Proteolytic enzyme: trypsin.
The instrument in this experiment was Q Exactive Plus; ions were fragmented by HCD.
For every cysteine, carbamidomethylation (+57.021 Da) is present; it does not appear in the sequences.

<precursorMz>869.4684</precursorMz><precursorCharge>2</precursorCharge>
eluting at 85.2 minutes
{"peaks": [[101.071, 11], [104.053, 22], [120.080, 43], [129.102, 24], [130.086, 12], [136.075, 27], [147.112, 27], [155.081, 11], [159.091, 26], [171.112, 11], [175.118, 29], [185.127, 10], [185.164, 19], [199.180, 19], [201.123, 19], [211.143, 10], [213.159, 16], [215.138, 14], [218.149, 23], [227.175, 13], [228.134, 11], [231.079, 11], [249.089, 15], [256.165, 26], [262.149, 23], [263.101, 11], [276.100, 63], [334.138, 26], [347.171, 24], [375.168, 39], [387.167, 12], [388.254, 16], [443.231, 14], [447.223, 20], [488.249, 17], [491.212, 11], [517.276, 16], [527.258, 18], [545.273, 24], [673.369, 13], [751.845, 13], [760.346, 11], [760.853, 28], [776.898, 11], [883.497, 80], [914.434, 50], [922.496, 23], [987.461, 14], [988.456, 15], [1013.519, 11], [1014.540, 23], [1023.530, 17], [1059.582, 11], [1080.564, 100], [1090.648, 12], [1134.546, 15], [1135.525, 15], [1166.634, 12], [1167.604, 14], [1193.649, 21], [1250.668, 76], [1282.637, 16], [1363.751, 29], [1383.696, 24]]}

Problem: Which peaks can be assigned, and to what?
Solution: 1080.564 -> y(12) | 1250.668 -> y(14) | 276.100 -> b(3) | 120.080 -> Imm-F | 375.168 -> b(4) | 1363.751 -> y(15) | 147.112 -> y(1) | 129.102 -> y(1)-18 | 545.273 -> b(6) | 347.171 -> a(4) | 922.496 -> y(10) | 218.149 -> y(2) | 104.053 -> Imm-M | 1193.649 -> y(13) | 201.123 -> y(2)-17 | 185.164 -> int(VL-28) | 527.258 -> b(6)-18 | 488.249 -> b(5) | 388.254 -> y(4) | 213.159 -> int(VL) | 517.276 -> a(6) | 673.369 -> y(15)-18(2+) | 130.086 -> y(1)-17 | 228.134 -> int(GLG) | 171.112 -> int(LG)

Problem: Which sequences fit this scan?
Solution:
#1 SGMVLGLGTGSTAAFAVAK: 99%

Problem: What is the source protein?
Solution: ribose-5-phosphate isomerase (AXG93_855s1030, A0A176VWL8), residues 91 to 109.

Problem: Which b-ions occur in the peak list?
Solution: b3, b4, b5 and b6.

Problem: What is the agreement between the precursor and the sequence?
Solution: Theoretical m/z = 869.4638, thus error = +5.3 ppm.